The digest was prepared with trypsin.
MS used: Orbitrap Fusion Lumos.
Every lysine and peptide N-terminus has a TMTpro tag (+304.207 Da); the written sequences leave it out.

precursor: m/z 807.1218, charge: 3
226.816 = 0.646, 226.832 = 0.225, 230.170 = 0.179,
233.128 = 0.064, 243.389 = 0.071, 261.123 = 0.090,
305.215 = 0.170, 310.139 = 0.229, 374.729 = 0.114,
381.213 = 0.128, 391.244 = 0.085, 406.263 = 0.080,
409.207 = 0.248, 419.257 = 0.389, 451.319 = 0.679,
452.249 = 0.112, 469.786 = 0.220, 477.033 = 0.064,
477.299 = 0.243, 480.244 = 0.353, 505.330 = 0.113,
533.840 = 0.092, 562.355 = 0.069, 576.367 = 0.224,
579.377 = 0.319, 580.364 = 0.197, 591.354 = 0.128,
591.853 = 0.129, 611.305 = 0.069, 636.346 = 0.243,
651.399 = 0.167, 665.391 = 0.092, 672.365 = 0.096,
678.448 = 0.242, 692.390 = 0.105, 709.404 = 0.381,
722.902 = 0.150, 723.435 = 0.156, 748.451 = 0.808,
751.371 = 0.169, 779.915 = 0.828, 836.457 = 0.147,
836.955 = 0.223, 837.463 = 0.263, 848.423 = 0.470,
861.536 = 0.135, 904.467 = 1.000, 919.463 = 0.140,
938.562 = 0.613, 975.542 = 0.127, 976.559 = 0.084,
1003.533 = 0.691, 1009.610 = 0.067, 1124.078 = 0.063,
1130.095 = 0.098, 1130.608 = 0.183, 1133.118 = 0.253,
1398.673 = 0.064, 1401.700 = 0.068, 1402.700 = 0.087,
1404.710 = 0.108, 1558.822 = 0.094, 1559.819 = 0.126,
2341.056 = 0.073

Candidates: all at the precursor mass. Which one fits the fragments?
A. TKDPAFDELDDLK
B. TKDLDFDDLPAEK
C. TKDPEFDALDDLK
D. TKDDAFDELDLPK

Chosen: B (TKDLDFDDLPAEK). Matching b and y ions: 4 for A, 14 for B, 3 for C and 3 for D.

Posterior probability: 0.99
Peak assignments: 305.215 (cleaved tag) | 374.729 (y4^2) | 406.263 (b1) | 451.319 (y1) | 477.299 (b3^2) | 533.840 (b4^2) | 562.355 (y2-H2O) | 580.364 (y2) | 591.354 (b5^2) | 591.853 (b5^2 M+1) | 651.399 (y3) | 748.451 (y4) | 779.915 (b8^2) | 836.457 (b9^2) | 836.955 (b9^2 M+1) | 837.463 (b9^2 M+2) | 861.536 (y5) | 976.559 (y6) | 1558.822 (b8) | 1559.819 (b8 M+1)
Probably co-isolated: NPSSVDVPPDVAPYVQK [z=3] - 579.377 (y2) | 678.448 (y3) | 904.467 (b6) | 938.562 (y5) | 1003.533 (b7)